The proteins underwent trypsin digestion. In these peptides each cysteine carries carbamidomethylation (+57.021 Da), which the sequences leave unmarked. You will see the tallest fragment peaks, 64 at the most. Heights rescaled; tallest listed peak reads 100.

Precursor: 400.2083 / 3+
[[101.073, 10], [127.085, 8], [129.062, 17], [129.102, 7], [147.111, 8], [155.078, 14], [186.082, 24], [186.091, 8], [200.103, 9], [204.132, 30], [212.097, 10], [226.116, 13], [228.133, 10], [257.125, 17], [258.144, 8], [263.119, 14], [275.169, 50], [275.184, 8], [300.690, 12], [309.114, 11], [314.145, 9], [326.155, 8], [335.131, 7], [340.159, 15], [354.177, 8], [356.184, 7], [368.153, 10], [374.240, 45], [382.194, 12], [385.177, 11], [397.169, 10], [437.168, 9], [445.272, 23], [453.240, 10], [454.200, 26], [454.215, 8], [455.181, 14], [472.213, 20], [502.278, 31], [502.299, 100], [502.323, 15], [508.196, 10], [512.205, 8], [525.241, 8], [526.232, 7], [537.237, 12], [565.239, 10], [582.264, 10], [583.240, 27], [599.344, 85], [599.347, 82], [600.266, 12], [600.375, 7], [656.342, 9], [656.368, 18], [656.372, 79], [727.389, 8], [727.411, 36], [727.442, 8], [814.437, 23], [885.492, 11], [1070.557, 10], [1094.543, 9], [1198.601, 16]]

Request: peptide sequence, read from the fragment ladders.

The precursor ion (m/z 400.2083, charge 3+) has a neutral mass of 1197.603 Da.

With water plus a proton (19.018) as the starting point, the y ladder from the C-terminus reads:
y1 147.111: +128.093 = K
y2 204.132: +57.021 = G
y3 275.169: +71.037 = A
y4 374.240: +99.071 = V
y5 445.272: +71.032 = A
y6 502.299: +57.027 = G
y7 599.347: +97.048 = P
y8 656.372: +57.025 = G
y9 727.411: +71.039 = A
y10 814.437: +87.026 = S
y11 885.492: +71.055 = A
y13 1070.557: +185.065 = a mass that would fit A + N, or G + Q
Step from the final y ion to the whole peptide (MH+): 128.05 = a mass that would fit Q, or A + G

We read the b series from the N-terminus, starting from a proton (1.007):
b(n) 200.103: +199.096 = a mass that would fit A + Q
b(n) 314.145: +114.042 = N
b(n) 385.177: +71.032 = A
b(n) 472.213: +87.036 = S
b(n) 600.266: +128.053 = a mass that would fit Q, or A + G

Between the cleavages of b 200.103 and y 1070.557, by the precursor mass: 71.04 = A

Reading, N- to C-terminus: {128.05}ANASAGPGAVAGK (unresolved stretches are given as masses).

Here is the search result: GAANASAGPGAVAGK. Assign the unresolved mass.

128.05 = GA (calculated 128.059)
Whole peptide: calculated 1197.610 Da, measured 1197.603.

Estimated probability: 0.99
Matched peaks: y(6) (502.299); y(7) (599.347); y(8) (656.372); y(3) (275.169); y(4) (374.240); y(9) (727.411); y(2) (204.132); b(8)-NH3 (583.240); b(6)-H2O (454.200); y(5) (445.272); y(10) (814.437); b(6) (472.213); internal AAN (257.125); b(6)-NH3 (455.181); internal AGP (226.116); b(8) (600.266); b(5) (385.177); y(11) (885.492); b(8)-H2O (582.264); b(5)-NH3 (368.153); y(13) (1070.557); internal GAV (228.133); b(3) (200.103); b(4) (314.145); y(1) (147.111); y(3)-NH3 (258.144); b(7)-H2O (525.241); y(1)-H2O (129.102); b(7)-NH3 (526.232)